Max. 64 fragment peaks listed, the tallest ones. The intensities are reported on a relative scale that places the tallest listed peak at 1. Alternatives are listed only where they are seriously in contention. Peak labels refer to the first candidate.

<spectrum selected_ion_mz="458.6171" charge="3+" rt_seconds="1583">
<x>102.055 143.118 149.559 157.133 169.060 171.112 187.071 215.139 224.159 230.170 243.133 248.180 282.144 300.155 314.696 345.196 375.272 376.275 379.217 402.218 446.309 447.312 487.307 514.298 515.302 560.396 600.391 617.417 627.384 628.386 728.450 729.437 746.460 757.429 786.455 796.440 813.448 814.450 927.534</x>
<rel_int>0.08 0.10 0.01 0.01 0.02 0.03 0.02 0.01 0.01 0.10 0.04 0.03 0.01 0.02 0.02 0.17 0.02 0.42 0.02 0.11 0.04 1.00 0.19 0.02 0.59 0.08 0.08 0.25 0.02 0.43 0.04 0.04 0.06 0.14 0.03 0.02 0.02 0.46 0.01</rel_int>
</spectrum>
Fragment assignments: imm E 102.055, GI-CO internal 143.118, EG-H2O internal 169.060, GI internal 171.112, EG internal 187.071, LE-CO internal 215.139, y(2)++ 224.159, intact tag 230.170, LE internal 243.133, LEG-H2O internal 282.144, LEG internal 300.155, b(1)+ 345.196, y(1)+ 376.275, b(2)+ 402.218, y(2)+ 447.312, a(3)+ 487.307, b(3)+ 515.302, y(3)+ 560.396, y(4)-NH3+ 600.391, y(4)+ 617.417, b(4)+ 628.386, y(5)-H2O+ 728.450, y(5)-NH3+ 729.437, y(5)+ 746.460, b(5)+ 757.429, a(6)+ 786.455, b(6)-H2O+ 796.440, b(6)+ 814.450, b(7)+ 927.534
Rank 1: [TMT6plex]-N[Deamidated]GILEGLAK[TMT6plex] (high)
Monoisotopic mass: 1372.8332 Da
Error: -2.7 ppm
Matched intensity: 96%
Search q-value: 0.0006
Protein match: Neutral ceramidase (CTHT_0041230, G0SA72)
Taxon: Chaetomium thermophilum
Stretches of unproven order: none

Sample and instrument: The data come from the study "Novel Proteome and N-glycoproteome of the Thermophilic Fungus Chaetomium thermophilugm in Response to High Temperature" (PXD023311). The sample comes from Thermochaetoides thermophila. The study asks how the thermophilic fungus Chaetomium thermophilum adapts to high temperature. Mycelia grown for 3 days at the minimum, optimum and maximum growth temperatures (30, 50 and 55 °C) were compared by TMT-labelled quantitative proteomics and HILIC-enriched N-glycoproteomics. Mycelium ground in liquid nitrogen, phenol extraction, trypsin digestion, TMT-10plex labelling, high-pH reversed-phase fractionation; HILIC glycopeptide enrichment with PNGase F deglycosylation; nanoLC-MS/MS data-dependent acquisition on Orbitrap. The sample: strain: CGMCC 3.17990; material: mycelium; medium: CCM medium; time: 3 days growth; temperature: 30, 50 and 55 °C mixed in one TMT set; fraction: 1. Peptides were generated by digestion with trypsin. Instrument used: Q Exactive Plus. Fragmentation used: HCD.